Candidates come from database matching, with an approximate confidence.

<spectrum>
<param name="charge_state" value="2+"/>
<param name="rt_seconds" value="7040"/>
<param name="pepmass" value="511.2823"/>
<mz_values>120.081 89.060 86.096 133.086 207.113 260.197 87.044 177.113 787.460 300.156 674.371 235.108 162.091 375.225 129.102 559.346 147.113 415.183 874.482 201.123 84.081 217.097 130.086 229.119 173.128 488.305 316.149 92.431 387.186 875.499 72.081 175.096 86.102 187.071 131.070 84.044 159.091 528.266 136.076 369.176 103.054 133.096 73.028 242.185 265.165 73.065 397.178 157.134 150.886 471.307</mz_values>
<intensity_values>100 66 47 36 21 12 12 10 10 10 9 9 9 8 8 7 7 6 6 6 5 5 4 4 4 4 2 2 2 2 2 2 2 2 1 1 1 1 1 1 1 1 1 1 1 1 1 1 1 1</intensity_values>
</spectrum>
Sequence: FSLDAIDLK, very high, 99%
Modifications: none | Formula: C47H76N10O15 | Monoisotopic mass: 1020.5492 Da | Precursor error: +0.9 ppm | Share of listed intensity explained: 65% | Source protein: UPF0026 protein HP_0117 (HP_0117, P56080) | Neutral mass: 1020.550 Da | Order taken from the database: none
Peak identities: 84.08: imm K-17, 86.10: imm L/I, 120.08: imm F, 129.10: y1-18, 130.09: y1-17, 147.11: y1, 173.13: int. SL-28, 187.07: int. DA, 201.12: int. SL, 207.11: a2, 217.10: b2-18, 229.12: int. LD, 235.11: b2, 242.19: y2-18, 260.20: y2, 300.16: int. LDA, 316.15: int. SLD, 375.23: y3, 387.19: int. SLDA, 415.18: int. DAID, 488.31: y4, 559.35: y5, 674.37: y6, 787.46: y7, 874.48: y8

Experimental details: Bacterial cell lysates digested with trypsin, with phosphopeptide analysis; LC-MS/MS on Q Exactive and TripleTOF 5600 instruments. Sample details: organism: Helicobacter pylori. Protein cleavage by trypsin.